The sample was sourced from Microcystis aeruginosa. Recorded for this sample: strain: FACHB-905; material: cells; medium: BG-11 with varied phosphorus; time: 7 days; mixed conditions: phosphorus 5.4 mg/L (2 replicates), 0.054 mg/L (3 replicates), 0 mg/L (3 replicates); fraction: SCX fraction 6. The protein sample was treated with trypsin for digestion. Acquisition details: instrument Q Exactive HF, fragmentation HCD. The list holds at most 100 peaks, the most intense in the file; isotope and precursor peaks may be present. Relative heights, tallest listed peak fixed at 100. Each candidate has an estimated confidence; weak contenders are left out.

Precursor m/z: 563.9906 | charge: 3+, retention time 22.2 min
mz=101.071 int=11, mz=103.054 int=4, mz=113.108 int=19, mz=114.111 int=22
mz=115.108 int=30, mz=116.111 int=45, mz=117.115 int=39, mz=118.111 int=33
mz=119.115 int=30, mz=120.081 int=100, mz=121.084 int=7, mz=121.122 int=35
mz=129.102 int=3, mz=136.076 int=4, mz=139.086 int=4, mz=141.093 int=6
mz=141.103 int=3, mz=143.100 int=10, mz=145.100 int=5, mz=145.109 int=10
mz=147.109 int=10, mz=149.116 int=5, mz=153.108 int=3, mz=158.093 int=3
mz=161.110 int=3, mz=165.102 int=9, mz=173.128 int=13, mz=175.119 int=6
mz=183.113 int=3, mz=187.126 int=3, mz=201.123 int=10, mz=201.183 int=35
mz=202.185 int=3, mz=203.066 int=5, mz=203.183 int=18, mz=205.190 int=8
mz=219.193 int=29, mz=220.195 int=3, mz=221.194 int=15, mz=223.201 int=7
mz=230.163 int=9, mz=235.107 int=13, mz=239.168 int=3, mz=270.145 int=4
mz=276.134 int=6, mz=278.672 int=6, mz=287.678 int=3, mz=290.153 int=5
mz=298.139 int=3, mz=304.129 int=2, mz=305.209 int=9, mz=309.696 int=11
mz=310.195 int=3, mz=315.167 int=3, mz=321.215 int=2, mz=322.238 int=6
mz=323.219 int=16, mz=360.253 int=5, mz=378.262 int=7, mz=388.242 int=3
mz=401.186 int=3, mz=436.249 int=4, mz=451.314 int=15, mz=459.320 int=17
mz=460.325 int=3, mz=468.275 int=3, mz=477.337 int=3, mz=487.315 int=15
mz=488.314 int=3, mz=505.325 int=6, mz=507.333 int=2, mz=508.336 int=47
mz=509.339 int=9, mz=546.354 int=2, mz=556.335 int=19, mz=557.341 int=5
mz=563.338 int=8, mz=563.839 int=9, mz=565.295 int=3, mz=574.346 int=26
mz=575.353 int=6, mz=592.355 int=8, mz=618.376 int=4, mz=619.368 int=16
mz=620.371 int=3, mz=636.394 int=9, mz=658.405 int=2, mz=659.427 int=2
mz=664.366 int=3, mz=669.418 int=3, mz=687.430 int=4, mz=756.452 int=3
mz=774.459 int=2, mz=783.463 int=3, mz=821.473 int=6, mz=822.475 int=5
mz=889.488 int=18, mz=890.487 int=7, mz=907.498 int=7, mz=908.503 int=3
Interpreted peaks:
101.071 Imm-Q
113.108 reporter
114.111 reporter
115.108 reporter
116.111 reporter
117.115 reporter
118.111 reporter
119.115 reporter
121.122 reporter
305.209 tag ion
378.262 a1
451.314 y1
487.315 b2-H2O
488.314 b2-H2O 13C
505.325 b2
508.336 y2
509.339 y2 13C
574.346 b3-H2O
575.353 b3-H2O 13C
592.355 b3
619.368 y3-NH3
620.371 y3-NH3 13C
636.394 y3
687.430 b4-H2O
774.459 b5-H2O
783.463 y4
889.488 b6-H2O
890.487 b6-H2O 13C
907.498 b6
908.503 b6 13C
Candidates, best first: {"(itraq8)-TVSLSDFQGK(itraq8)": 0.99}
Mods: an iTRAQ 8-plex tag on the N-terminus and an iTRAQ 8-plex tag on K10 | Monoisotopic mass: 1688.9559 Da | Mass error: -3.5 ppm | Explained intensity: 47% | Bonds covered: 6 of 9 | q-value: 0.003 | From protein: thioredoxin-dependent peroxiredoxin (MAE_60930, B0JK61) | Position in protein: 21-30